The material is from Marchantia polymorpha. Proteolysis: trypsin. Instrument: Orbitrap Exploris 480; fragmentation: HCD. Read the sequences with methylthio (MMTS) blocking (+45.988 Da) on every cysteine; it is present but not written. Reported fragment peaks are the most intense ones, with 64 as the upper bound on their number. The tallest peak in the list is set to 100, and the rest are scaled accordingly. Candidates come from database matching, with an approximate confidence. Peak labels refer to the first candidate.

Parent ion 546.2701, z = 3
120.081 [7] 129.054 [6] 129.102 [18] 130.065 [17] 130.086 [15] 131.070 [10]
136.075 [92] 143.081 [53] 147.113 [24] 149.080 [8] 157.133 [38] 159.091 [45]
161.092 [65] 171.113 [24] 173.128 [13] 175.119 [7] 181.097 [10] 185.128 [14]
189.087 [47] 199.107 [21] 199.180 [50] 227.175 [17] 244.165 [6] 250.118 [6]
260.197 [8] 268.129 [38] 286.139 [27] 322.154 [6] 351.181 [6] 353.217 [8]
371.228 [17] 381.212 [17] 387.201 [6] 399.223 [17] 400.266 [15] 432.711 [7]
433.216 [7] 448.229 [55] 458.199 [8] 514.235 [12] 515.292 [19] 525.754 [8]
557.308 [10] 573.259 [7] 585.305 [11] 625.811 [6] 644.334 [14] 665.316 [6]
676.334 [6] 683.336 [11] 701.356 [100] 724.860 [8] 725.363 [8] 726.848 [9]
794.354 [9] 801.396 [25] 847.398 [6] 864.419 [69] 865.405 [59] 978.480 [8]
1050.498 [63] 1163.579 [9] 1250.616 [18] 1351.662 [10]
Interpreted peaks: {"y1+ +K": 147.113, "y2+ +P": 244.165, "y3+ +R": 400.266, "y4+ +D": 515.292, "y5+ +E": 644.334, "y6+ +G": 701.356, "y6++": 351.181, "y7+ +Y": 864.419, "y7++": 432.711, "y8+ +W": 1050.498, "y8++": 525.754, "y9+ +I": 1163.579, "y10+ +S": 1250.616, "y10++": 625.811, "y11+ +T": 1351.662, "y11++": 676.334, "y12++ +P": 724.860, "b2+ +ST": 189.087, "b3+ +P": 286.139, "y1-H2O+": 129.102, "y1-NH3+": 130.086, "y7-NH3+": 847.398, "b3-H2O+": 268.129, "a2+": 161.092, "TP-CO internal": 171.113, "TP-H2O internal": 181.097, "TP internal": 199.107, "SIW internal": 387.201, "PTSI internal": 399.223, "GEDR internal": 458.199, "PTSIW internal": 585.305, "imm. Y": 136.075, "imm. W": 159.091, "y7++ 13C": 433.216, "y12++ 13C": 725.363}
Putative peptide: STPTSIWYGEDRPK (0.99)
Modified residues: none
Formula: C73H109N19O24
Precursor error: -0.5 ppm
Share of listed intensity explained: 63%
Cleavages seen: 12 of 13
Measured neutral mass: 1635.788 Da